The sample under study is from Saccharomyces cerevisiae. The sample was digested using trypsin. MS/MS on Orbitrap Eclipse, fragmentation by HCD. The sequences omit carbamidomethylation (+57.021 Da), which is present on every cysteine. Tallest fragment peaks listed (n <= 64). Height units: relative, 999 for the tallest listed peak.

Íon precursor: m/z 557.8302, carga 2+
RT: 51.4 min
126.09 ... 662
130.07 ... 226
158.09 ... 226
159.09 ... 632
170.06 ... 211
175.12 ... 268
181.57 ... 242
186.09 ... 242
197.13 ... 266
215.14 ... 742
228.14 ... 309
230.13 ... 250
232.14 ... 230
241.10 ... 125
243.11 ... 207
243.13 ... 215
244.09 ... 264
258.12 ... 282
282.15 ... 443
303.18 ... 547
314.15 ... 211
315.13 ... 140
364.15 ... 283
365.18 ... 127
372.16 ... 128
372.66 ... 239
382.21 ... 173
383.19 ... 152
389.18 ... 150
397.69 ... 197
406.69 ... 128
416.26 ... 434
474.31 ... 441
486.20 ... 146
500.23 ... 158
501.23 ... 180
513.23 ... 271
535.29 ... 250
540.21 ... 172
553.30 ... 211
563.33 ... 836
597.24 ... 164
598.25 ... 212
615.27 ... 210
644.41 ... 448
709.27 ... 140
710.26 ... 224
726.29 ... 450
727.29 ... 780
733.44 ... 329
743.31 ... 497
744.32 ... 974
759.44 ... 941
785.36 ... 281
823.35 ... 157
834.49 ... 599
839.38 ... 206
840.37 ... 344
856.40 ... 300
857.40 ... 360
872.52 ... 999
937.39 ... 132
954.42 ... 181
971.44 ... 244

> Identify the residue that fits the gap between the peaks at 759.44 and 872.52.
Gap 113.08: leucine or isoleucine (L/I), residue mass 113.08.

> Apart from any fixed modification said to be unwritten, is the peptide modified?
Yes, it has acetylation on K5.

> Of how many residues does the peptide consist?
Peptide length = 9 residues.

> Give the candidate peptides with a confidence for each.
EILDK[Acetyl]SLVR
Confidence: near certain

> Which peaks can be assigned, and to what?
| m/z | ion |
|---|---|
| 175.12 | y1 +R |
| 474.31 | y4 +SLV |
| 644.41 | y5 +K[Acetyl] |
| 759.44 | y6 +D |
| 872.52 | y7 +L |
| 243.13 | b2 +EI |
| 158.09 | y1-NH3 |
| 215.14 | a2 |
| 126.09 | immonium K(ac)-NH3 |

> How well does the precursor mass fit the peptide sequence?
theoretical_mz=557.8270; error=+5.8 ppm.

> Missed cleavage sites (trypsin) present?
No site was missed.

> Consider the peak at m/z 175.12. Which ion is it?
The peak at m/z 175.12 is y1: the last residue (R), charge 1+.

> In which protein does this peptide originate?
Serine/threonine-protein phosphatase 2A activator 1 (RRD1, P40454), residues 232 to 240.